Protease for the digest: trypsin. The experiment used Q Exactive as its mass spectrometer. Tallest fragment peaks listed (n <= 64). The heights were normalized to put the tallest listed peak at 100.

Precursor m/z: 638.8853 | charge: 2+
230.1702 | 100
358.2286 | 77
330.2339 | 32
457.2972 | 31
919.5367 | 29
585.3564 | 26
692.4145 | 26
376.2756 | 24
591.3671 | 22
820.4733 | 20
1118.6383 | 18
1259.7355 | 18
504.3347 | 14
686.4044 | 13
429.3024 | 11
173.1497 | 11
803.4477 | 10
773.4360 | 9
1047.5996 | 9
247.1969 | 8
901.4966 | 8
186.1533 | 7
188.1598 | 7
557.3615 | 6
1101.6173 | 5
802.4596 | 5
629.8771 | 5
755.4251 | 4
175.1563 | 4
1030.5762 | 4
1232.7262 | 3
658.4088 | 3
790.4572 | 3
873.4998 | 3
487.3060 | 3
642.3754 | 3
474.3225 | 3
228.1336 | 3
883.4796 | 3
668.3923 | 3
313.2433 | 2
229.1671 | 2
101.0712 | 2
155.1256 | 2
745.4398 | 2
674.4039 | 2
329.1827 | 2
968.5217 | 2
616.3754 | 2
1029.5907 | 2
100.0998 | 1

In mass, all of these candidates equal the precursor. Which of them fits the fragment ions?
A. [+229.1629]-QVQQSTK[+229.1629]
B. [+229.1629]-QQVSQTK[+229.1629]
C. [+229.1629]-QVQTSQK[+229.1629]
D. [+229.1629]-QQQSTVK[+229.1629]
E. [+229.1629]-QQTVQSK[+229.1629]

C; [+229.1629]-QVQTSQK[+229.1629]. Matched b and y ions per candidate: 8 for A, 6 for B, 12 for C, 4 for D and 6 for E.

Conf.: 99%
Peak identities: 230.1702 is whole tag; 358.2286 is b1; 330.2339 is a1; 457.2972 is b2; 919.5367 is y6; 585.3564 is b3; 692.4145 is y4; 376.2756 is y1; 591.3671 is y3; 820.4733 is y5; 504.3347 is y2; 686.4044 is b4; 429.3024 is a2; 803.4477 is y5-NH3; 773.4360 is b5; 901.4966 is b6; 557.3615 is a3; 802.4596 is y5-H2O; 629.8771 is prec-H2O++; 755.4251 is b5-H2O; 658.4088 is a4; 873.4998 is a6; 487.3060 is y2-NH3; 228.1336 is internal VQ; 883.4796 is b6-H2O; 668.3923 is b4-H2O; 101.0712 is imm(Q); 745.4398 is a5; 674.4039 is y4-H2O; 329.1827 is internal VQT